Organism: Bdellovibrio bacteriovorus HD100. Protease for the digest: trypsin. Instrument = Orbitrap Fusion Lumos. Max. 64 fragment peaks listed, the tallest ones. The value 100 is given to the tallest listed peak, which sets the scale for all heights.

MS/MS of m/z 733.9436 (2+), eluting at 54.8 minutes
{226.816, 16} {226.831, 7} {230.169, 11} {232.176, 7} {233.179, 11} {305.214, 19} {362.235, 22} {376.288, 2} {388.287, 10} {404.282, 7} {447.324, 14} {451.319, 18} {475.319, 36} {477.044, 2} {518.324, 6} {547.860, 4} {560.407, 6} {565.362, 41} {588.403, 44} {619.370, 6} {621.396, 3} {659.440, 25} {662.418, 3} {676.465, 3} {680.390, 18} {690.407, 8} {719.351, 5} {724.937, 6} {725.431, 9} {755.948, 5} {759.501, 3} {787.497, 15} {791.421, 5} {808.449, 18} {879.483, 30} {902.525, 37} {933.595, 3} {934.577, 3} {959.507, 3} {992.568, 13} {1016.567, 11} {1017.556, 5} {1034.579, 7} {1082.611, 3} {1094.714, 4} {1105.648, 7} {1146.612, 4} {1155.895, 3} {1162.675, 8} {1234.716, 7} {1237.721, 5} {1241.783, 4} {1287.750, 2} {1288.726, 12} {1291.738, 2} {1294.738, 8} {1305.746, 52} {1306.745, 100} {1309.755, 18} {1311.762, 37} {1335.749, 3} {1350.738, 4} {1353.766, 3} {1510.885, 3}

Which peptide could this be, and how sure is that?
(tmtpro)-GLLAQDNK(tmtpro)
P(correct): 0.99

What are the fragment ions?
588.403 b3, 565.362 y2, 902.525 b6, 475.319 b2, 879.483 y5, 659.440 b4, 362.235 b1, 305.214 intact tag, 808.449 y4, 451.319 y1, 680.390 y3, 787.497 b5, 447.324 a2, 992.568 y6, 1016.567 b7, 725.431 precursor-NH3²⁺, 1105.648 y7, 560.407 a3, 724.937 precursor-H2O²⁺, 791.421 y4-NH3, 759.501 a5
Likely co-fragmented peptide: (tmtpro)-VNTAPGDFPGGK(tmtpro)K(tmtpro) (3+), giving 518.324 b2, 619.370 b3, 690.407 b4, 959.507 b7, 1094.714 y5, 1241.783 y6, 1510.885 y9